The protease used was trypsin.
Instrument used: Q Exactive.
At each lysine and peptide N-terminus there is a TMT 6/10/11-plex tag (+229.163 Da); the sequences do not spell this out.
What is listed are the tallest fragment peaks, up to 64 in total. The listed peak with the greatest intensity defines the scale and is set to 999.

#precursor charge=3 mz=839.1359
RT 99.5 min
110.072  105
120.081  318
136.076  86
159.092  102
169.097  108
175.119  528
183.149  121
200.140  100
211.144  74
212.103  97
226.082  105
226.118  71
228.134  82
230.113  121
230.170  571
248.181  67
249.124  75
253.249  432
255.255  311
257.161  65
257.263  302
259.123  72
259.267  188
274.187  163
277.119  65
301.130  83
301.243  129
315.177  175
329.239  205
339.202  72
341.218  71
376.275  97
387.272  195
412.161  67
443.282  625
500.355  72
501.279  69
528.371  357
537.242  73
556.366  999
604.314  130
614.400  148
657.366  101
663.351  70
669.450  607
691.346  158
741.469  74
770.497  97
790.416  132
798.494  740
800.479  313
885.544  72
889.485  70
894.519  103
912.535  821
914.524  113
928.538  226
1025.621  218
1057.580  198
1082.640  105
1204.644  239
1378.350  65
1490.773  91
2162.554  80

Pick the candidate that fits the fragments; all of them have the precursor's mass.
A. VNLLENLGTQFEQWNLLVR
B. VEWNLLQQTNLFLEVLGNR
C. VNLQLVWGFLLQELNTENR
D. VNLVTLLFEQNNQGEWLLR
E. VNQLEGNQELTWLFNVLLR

A, i.e. VNLLENLGTQFEQWNLLVR. Series b and y, matched ions: 18 for A, 2 for B, 5 for C, 4 for D and 5 for E.

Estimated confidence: 99%
Explained peaks: y1 175.119; y2 274.187; y3 387.272; y4 500.355; y5 614.400; y6 800.479; y7 928.538; y8 1057.580; y9 1204.644; y12 1490.773; b1 329.239; b2 443.282; b3 556.366; b4 669.450; b5 798.494; b6 912.535; b7 1025.621; b8 1082.640; y2-NH3 257.161; b6-H2O 894.519; a1 301.243; a3 528.371; a5 770.497; internal-NL-CO 200.140; internal-TQ-H2O 212.103; internal-NL 228.134; internal-TQ 230.113; internal-FE-CO 249.124; internal-FE 277.119; internal-WN 301.130; internal-NLL 341.218; Imm-F 120.081; Imm-W 159.092; cleaved tag 230.170